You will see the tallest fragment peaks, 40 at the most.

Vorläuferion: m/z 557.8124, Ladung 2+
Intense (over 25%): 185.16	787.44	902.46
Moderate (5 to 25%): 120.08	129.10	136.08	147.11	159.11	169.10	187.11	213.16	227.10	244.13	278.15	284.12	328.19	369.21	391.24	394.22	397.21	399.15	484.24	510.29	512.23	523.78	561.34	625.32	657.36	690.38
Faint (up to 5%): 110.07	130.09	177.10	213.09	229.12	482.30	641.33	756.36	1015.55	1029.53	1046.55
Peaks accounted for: 147.11 y1 +K; 278.15 y2 +M; 391.24 y3 +I; 561.34 y5 +GI; 690.38 y6 +E; 787.44 y7 +P; 394.22 y7^2+; 902.46 y8 +D; 1015.55 y9 +I; 213.16 b2 +VI; 328.19 b3 +D; 129.10 y1-H2O; 130.09 y1-NH3; 185.16 a2; 213.09 internal DP; 227.10 internal PE; 229.12 internal ID; 284.12 internal PEG; 397.21 internal PEGI; 399.15 internal DPEG; 510.29 internal PEGII; 641.33 internal PEGIIM
Peptide call: VIDPEGIIMK
Reliability: 99%
Mods: none; Elemental formula: C50H87N11O15S; Calculated monoisotopic mass: 1113.6104 Da; Explained intensity: 73%; Precursor neutral mass: 1113.610 Da; Residues the ladder does not order: G6-I7

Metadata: Enzymatic digestion was performed using trypsin. These are HCD spectra acquired on Orbitrap Exploris 480.